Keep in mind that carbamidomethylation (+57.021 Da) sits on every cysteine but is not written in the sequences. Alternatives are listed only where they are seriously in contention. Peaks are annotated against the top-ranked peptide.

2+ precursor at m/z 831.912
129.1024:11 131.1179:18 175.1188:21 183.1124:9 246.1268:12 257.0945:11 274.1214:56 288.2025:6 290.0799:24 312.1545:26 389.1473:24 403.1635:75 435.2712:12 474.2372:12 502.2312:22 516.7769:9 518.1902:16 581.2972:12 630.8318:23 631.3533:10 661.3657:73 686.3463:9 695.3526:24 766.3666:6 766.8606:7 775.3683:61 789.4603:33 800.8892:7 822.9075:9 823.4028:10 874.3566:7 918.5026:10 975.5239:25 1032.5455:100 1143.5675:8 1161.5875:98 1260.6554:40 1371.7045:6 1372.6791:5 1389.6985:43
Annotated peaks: 175.1188: y1 +R, 288.2025: y2 +L, 435.2712: y3 +F, 661.3657: y5 +PE, 789.4603: y6 +K, 918.5026: y7 +E, 975.5239: y8 +G, 1032.5455: y9 +G, 516.7769: y9 2+, 1161.5875: y10 +E, 581.2972: y10 2+, 1260.6554: y11 +V, 630.8318: y11 2+, 1389.6985: y12 +E, 695.3526: y12 2+, 775.3683: y13 2+ +C, 274.1214: b2 +IC, 403.1635: b3 +E, 502.2312: b4 +V, 874.3566: b8, 1143.5675: y10-H2O, 1372.6791: y12-NH3, 686.3463: y12-H2O 2+, 766.3666: y13-H2O 2+, 766.8606: y13-NH3 2+, 246.1268: a2, 474.2372: a4, 822.9075: parent-H2O 2+, 823.4028: parent-NH3 2+, 290.0799: CE internal, 389.1473: CEV internal, 518.1902: CEVE internal
First choice: ICEVEGGEKPEFLR, 99%
Modified residues: only the fixed ones
Molecular formula: C72H115N19O24S
Explained intensity: 90%
Bond coverage: 12 of 13
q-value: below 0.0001
Observed mass: 1661.809 Da
Order not shown by the fragments: P10-E11

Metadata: The specimen is from Nasonia vitripennis. Enzyme used for proteolysis: trypsin. The experiment used Q Exactive HF as its mass spectrometer.